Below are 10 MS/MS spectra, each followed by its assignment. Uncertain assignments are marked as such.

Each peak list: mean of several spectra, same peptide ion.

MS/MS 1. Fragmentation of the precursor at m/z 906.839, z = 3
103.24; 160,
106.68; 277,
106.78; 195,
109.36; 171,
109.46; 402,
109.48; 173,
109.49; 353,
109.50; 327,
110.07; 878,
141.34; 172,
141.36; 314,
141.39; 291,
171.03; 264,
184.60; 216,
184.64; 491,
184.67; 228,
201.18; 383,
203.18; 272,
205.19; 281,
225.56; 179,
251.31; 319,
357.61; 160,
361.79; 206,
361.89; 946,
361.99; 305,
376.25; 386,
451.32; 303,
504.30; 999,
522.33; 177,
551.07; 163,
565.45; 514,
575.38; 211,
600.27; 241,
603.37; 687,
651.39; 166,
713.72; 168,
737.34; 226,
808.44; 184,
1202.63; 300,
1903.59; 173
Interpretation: [iTRAQ8plex]-AQVPGTTQDHLQIFNIEAK[iTRAQ8plex], probability 90%
Calculated monoisotopic mass: 2717.4962 Da
Peak labels:
103.24; 160 = ?,
106.68; 277 = ?,
106.78; 195 = ?,
109.36; 171 = ?,
109.46; 402 = ?,
109.48; 173 = ?,
109.49; 353 = ?,
109.50; 327 = ?,
110.07; 878 = imm H,
141.34; 172 = ?,
141.36; 314 = ?,
141.39; 291 = ?,
171.03; 264 = ?,
184.60; 216 = ?,
184.64; 491 = ?,
184.67; 228 = ?,
201.18; 383 = ?,
203.18; 272 = ?,
205.19; 281 = ?,
225.56; 179 = ?,
251.31; 319 = ?,
357.61; 160 = ?,
361.79; 206 = ?,
361.89; 946 = ?,
361.99; 305 = ?,
376.25; 386 = b1,
451.32; 303 = y1,
504.30; 999 = b2,
522.33; 177 = ?,
551.07; 163 = ?,
565.45; 514 = ?,
575.38; 211 = a3,
600.27; 241 = ?,
603.37; 687 = b3,
651.39; 166 = y3,
713.72; 168 = ?,
737.34; 226 = ?,
808.44; 184 = ?,
1202.63; 300 = b9,
1903.59; 173 = ?

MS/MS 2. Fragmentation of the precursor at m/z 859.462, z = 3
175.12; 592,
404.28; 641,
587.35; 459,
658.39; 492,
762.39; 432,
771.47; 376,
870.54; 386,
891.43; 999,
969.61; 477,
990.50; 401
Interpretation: [iTRAQ8plex]-VQDDEVGDGTTSVVVLAGELLR, probability 90%
Calculated monoisotopic mass: 2575.3648 Da; From protein: T-complex protein 1 subunit beta (CCT2, Q940P8); Location: 85-106
Peak labels:
175.12; 592 = y1,
404.28; 641 = b1,
587.35; 459 = y5,
658.39; 492 = y6,
762.39; 432 = b4,
771.47; 376 = y7,
870.54; 386 = y8,
891.43; 999 = b5,
969.61; 477 = y9,
990.50; 401 = b6

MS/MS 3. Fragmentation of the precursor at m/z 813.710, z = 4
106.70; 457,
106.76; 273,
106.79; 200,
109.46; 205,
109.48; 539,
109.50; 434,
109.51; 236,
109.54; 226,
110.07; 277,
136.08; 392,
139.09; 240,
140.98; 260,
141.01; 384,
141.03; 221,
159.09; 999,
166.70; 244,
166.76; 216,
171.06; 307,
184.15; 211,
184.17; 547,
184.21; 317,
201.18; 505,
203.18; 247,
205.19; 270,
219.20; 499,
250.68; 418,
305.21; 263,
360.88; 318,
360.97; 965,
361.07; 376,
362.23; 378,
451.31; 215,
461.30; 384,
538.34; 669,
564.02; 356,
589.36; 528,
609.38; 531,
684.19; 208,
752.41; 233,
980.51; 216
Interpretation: [iTRAQ8plex]-GVQYLNEIK[iTRAQ8plex]DSVVAGFQWASK[iTRAQ8plex], probability 90%
Calculated monoisotopic mass: 3250.8118 Da; From protein: Elongation factor 2 (LOS1, Q9ASR1); Location: 653-673
Peak labels:
106.70; 457 = ?,
106.76; 273 = ?,
106.79; 200 = ?,
109.46; 205 = ?,
109.48; 539 = ?,
109.50; 434 = ?,
109.51; 236 = ?,
109.54; 226 = ?,
110.07; 277 = ?,
136.08; 392 = imm Y,
139.09; 240 = ?,
140.98; 260 = ?,
141.01; 384 = ?,
141.03; 221 = ?,
159.09; 999 = imm W,
166.70; 244 = ?,
166.76; 216 = ?,
171.06; 307 = ?,
184.15; 211 = ?,
184.17; 547 = ?,
184.21; 317 = ?,
201.18; 505 = ?,
203.18; 247 = ?,
205.19; 270 = ?,
219.20; 499 = ?,
250.68; 418 = ?,
305.21; 263 = whole tag,
360.88; 318 = ?,
360.97; 965 = ?,
361.07; 376 = ?,
362.23; 378 = b1,
451.31; 215 = y1,
461.30; 384 = b2,
538.34; 669 = y2,
564.02; 356 = ?,
589.36; 528 = b3,
609.38; 531 = y3,
684.19; 208 = ?,
752.41; 233 = b4,
980.51; 216 = ?

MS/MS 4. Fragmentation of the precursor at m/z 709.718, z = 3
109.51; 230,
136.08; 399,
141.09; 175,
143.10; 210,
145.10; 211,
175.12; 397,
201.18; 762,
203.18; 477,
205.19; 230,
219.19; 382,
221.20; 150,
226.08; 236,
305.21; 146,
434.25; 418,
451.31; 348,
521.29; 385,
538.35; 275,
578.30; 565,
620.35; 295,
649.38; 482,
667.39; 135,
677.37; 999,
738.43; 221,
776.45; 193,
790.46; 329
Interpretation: [iTRAQ8plex]-ESGVINEQN[Deamidated]LAESK[iTRAQ8plex], probability 40%; [iTRAQ8plex]-ESGVINEQ[Deamidated]NLAESK[iTRAQ8plex], probability 30%; [iTRAQ8plex]-ESGVIN[Deamidated]EQNLAESK[iTRAQ8plex], probability 25%
Localization is not certain.
From protein: ATP synthase subunit beta, chloroplastic (atpB, P19366); Location: 218-231
Peak labels, assuming the first:
109.51; 230 = ?,
136.08; 399 = ?,
141.09; 175 = ?,
143.10; 210 = ?,
145.10; 211 = ?,
175.12; 397 = ?,
201.18; 762 = ?,
203.18; 477 = ?,
205.19; 230 = ?,
219.19; 382 = ?,
221.20; 150 = ?,
226.08; 236 = ?,
305.21; 146 = whole tag,
434.25; 418 = b1,
451.31; 348 = y1,
521.29; 385 = b2,
538.35; 275 = y2,
578.30; 565 = b3,
620.35; 295 = ?,
649.38; 482 = y3-H2O,
667.39; 135 = y3,
677.37; 999 = b4,
738.43; 221 = y4,
776.45; 193 = ?,
790.46; 329 = b5

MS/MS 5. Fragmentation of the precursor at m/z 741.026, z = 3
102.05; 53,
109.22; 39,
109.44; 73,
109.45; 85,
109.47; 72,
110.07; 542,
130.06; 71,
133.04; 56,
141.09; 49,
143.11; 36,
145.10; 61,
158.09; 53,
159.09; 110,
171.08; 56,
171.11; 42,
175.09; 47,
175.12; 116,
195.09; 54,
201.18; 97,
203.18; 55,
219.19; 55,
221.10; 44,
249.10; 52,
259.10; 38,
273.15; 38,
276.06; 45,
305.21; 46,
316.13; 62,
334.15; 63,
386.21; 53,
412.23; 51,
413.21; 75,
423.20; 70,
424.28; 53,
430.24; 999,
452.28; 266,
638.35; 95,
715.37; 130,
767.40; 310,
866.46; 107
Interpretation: [iTRAQ8plex]-FWEVVC[Carbamidomethyl]DEHGIDPTGR, probability 90%
Calculated monoisotopic mass: 2220.0577 Da; From protein: Tubulin beta-6 chain (TUBB6, P29514); Location: 20-35
Peak labels:
102.05; 53 = imm E,
109.22; 39 = ?,
109.44; 73 = ?,
109.45; 85 = ?,
109.47; 72 = ?,
110.07; 542 = imm H,
130.06; 71 = ?,
133.04; 56 = imm C(cam),
141.09; 49 = ?,
143.11; 36 = ?,
145.10; 61 = ?,
158.09; 53 = y1-NH3,
159.09; 110 = imm W,
171.08; 56 = ?,
171.11; 42 = int GI,
175.09; 47 = ?,
175.12; 116 = y1,
195.09; 54 = int HG,
201.18; 97 = ?,
203.18; 55 = ?,
219.19; 55 = ?,
221.10; 44 = ?,
249.10; 52 = ?,
259.10; 38 = ?,
273.15; 38 = ?,
276.06; 45 = int C[Carbamidomethyl]D,
305.21; 46 = whole tag,
316.13; 62 = int WE,
334.15; 63 = ?,
386.21; 53 = ?,
412.23; 51 = y4-H2O,
413.21; 75 = y4-NH3,
423.20; 70 = int HGID,
424.28; 53 = ?,
430.24; 999 = y4,
452.28; 266 = b1,
638.35; 95 = b2,
715.37; 130 = y7,
767.40; 310 = b3,
866.46; 107 = b4

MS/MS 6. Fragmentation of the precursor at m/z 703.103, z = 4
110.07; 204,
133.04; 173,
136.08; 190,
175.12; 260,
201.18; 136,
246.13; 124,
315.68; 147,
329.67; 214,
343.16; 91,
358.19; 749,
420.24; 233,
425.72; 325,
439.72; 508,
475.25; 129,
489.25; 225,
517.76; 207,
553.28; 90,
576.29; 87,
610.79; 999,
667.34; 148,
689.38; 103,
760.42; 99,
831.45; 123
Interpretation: [iTRAQ8plex]-DTHGYVGADLAALC[Carbamidomethyl]TEAALQC[Carbamidomethyl]IR, probability 99%
Calculated monoisotopic mass: 2808.3842 Da
Peak labels:
110.07; 204 = imm H,
133.04; 173 = imm C(cam),
136.08; 190 = imm Y,
175.12; 260 = y1,
201.18; 136 = ?,
246.13; 124 = ?,
315.68; 147 = ?,
329.67; 214 = b3++,
343.16; 91 = int VGAD,
358.19; 749 = b4++,
420.24; 233 = b1,
425.72; 325 = ?,
439.72; 508 = b5++,
475.25; 129 = ?,
489.25; 225 = b6++,
517.76; 207 = b7++,
553.28; 90 = b8++,
576.29; 87 = y4,
610.79; 999 = b9++,
667.34; 148 = b10++,
689.38; 103 = y5,
760.42; 99 = y6,
831.45; 123 = y7

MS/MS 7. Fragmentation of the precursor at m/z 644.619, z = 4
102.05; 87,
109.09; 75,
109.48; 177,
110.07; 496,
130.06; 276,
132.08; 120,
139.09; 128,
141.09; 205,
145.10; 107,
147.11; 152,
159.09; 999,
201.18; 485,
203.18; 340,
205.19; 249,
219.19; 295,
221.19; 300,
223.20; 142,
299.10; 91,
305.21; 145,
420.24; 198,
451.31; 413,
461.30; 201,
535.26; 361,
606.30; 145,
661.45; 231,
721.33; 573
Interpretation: [iTRAQ8plex]-DDADFTWEVVK[iTRAQ8plex]PLK[iTRAQ8plex], probability 90%
Calculated monoisotopic mass: 2574.4462 Da; From protein: S-adenosylmethionine synthase 4 (METK4, Q9LUT2); Location: 374-387
Peak labels:
102.05; 87 = imm E,
109.09; 75 = ?,
109.48; 177 = ?,
110.07; 496 = ?,
130.06; 276 = ?,
132.08; 120 = ?,
139.09; 128 = ?,
141.09; 205 = ?,
145.10; 107 = ?,
147.11; 152 = ?,
159.09; 999 = imm W,
201.18; 485 = ?,
203.18; 340 = ?,
205.19; 249 = ?,
219.19; 295 = ?,
221.19; 300 = ?,
223.20; 142 = ?,
299.10; 91 = ?,
305.21; 145 = whole tag,
420.24; 198 = b1,
451.31; 413 = y1,
461.30; 201 = ?,
535.26; 361 = b2,
606.30; 145 = b3,
661.45; 231 = y3,
721.33; 573 = b4

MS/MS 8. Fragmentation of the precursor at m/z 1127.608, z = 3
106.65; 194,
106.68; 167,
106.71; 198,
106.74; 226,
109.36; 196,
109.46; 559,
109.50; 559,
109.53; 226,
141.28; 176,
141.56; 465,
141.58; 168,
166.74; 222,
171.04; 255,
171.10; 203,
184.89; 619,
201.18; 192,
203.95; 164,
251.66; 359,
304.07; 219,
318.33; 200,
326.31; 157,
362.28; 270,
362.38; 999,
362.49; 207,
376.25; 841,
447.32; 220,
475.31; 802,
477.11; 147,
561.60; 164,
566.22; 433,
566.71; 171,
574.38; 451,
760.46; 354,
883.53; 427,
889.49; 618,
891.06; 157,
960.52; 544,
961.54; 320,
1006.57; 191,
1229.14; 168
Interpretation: [iTRAQ8plex]-AVVGEEALSSEDLLYLEFLDK[iTRAQ8plex]FER, probability 90%
Calculated monoisotopic mass: 3379.8013 Da
Peak labels:
106.65; 194 = ?,
106.68; 167 = ?,
106.71; 198 = ?,
106.74; 226 = ?,
109.36; 196 = ?,
109.46; 559 = ?,
109.50; 559 = ?,
109.53; 226 = ?,
141.28; 176 = ?,
141.56; 465 = ?,
141.58; 168 = ?,
166.74; 222 = ?,
171.04; 255 = ?,
171.10; 203 = ?,
184.89; 619 = ?,
201.18; 192 = ?,
203.95; 164 = ?,
251.66; 359 = ?,
304.07; 219 = ?,
318.33; 200 = ?,
326.31; 157 = ?,
362.28; 270 = ?,
362.38; 999 = ?,
362.49; 207 = ?,
376.25; 841 = b1,
447.32; 220 = a2,
475.31; 802 = b2,
477.11; 147 = ?,
561.60; 164 = ?,
566.22; 433 = ?,
566.71; 171 = ?,
574.38; 451 = b3,
760.46; 354 = b5,
883.53; 427 = y4,
889.49; 618 = b6,
891.06; 157 = ?,
960.52; 544 = b7,
961.54; 320 = b7 M+1,
1006.57; 191 = ?,
1229.14; 168 = ?

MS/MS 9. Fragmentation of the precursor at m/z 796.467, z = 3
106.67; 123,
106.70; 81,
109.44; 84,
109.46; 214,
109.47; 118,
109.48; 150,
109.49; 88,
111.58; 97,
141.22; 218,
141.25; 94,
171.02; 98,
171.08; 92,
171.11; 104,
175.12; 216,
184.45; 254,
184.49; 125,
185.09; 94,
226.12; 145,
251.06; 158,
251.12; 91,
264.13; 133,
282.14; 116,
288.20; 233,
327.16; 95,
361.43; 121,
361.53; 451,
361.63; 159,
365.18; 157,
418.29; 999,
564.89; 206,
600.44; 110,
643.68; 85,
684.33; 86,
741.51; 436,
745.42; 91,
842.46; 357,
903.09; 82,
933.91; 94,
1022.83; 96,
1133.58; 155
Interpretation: [iTRAQ8plex]-LPILPTTTIGSFPQTVELR, probability 90%
Calculated monoisotopic mass: 2386.3779 Da
Peak labels:
106.67; 123 = ?,
106.70; 81 = ?,
109.44; 84 = ?,
109.46; 214 = ?,
109.47; 118 = ?,
109.48; 150 = ?,
109.49; 88 = ?,
111.58; 97 = ?,
141.22; 218 = ?,
141.25; 94 = ?,
171.02; 98 = ?,
171.08; 92 = ?,
171.11; 104 = ?,
175.12; 216 = y1,
184.45; 254 = ?,
184.49; 125 = ?,
185.09; 94 = ?,
226.12; 145 = ?,
251.06; 158 = ?,
251.12; 91 = ?,
264.13; 133 = ?,
282.14; 116 = ?,
288.20; 233 = y2,
327.16; 95 = int PQT,
361.43; 121 = ?,
361.53; 451 = ?,
361.63; 159 = ?,
365.18; 157 = ?,
418.29; 999 = b1,
564.89; 206 = ?,
600.44; 110 = a3,
643.68; 85 = ?,
684.33; 86 = ?,
741.51; 436 = b4,
745.42; 91 = y6,
842.46; 357 = y7,
903.09; 82 = ?,
933.91; 94 = ?,
1022.83; 96 = ?,
1133.58; 155 = y10

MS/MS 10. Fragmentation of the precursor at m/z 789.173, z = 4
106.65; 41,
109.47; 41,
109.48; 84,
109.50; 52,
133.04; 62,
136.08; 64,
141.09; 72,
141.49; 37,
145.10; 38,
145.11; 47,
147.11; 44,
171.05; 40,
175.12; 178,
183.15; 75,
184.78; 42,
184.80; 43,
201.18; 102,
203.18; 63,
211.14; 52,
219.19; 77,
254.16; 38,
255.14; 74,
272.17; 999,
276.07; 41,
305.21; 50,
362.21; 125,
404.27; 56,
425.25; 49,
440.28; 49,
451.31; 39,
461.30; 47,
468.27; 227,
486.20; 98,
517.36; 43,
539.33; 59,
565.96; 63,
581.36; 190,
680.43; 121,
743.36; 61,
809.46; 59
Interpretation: [iTRAQ8plex]-YLVEQGC[Carbamidomethyl]IK[iTRAQ8plex]PLC[Carbamidomethyl]DLLVC[Carbamidomethyl]PDPR, probability 90%
Calculated monoisotopic mass: 3152.6646 Da; From protein: Importin subunit alpha-1 (IMPA1, Q96321); Location: 407-427
Peak labels:
106.65; 41 = ?,
109.47; 41 = ?,
109.48; 84 = ?,
109.50; 52 = ?,
133.04; 62 = imm C(cam),
136.08; 64 = imm Y,
141.09; 72 = ?,
141.49; 37 = ?,
145.10; 38 = ?,
145.11; 47 = ?,
147.11; 44 = ?,
171.05; 40 = ?,
175.12; 178 = y1,
183.15; 75 = int PL-CO,
184.78; 42 = ?,
184.80; 43 = ?,
201.18; 102 = ?,
203.18; 63 = ?,
211.14; 52 = int PL,
219.19; 77 = ?,
254.16; 38 = y2-H2O,
255.14; 74 = y2-NH3,
272.17; 999 = y2,
276.07; 41 = int C[Carbamidomethyl]D,
305.21; 50 = whole tag,
362.21; 125 = ?,
404.27; 56 = ?,
425.25; 49 = ?,
440.28; 49 = a1,
451.31; 39 = ?,
461.30; 47 = ?,
468.27; 227 = b1,
486.20; 98 = int PLC[Carbamidomethyl]D,
517.36; 43 = ?,
539.33; 59 = ?,
565.96; 63 = ?,
581.36; 190 = b2,
680.43; 121 = b3,
743.36; 61 = y6,
809.46; 59 = b4

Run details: The sample was sourced from Arabidopsis thaliana. Fragmentation = HCD.